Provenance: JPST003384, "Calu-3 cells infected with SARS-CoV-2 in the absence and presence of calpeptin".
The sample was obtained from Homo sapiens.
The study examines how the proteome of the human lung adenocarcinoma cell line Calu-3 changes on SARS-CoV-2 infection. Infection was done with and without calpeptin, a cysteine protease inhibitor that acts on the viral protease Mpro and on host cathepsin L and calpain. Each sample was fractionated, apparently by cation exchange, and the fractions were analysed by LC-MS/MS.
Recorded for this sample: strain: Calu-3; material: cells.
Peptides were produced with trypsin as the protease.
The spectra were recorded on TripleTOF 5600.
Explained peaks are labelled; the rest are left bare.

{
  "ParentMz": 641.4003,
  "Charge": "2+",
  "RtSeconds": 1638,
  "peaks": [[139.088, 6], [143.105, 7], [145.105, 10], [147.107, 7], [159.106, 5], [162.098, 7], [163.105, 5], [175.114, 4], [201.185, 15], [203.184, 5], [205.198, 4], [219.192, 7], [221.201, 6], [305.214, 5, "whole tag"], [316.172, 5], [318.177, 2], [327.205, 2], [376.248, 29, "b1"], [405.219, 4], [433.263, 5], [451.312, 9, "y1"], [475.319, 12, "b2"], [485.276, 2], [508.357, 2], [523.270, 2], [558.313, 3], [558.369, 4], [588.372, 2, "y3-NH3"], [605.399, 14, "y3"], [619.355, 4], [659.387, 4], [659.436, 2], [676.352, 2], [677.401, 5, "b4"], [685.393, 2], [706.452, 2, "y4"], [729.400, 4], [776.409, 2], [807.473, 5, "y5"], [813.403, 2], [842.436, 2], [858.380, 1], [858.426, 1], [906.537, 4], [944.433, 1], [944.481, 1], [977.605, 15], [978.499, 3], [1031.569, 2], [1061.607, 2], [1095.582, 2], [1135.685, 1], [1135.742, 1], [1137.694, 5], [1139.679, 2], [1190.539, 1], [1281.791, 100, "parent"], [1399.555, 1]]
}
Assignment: [iTRAQ8plex]-AVTTPGK[iTRAQ8plex] 99%
Mods: an iTRAQ 8-plex tag on the N-terminus and an iTRAQ 8-plex tag on K7
Calculated mass: 1280.7914 Da
Mass error: -4.1 ppm
Explained intensity: 48%
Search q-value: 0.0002
Taxon: Homo sapiens
Observed mass: 1280.786 Da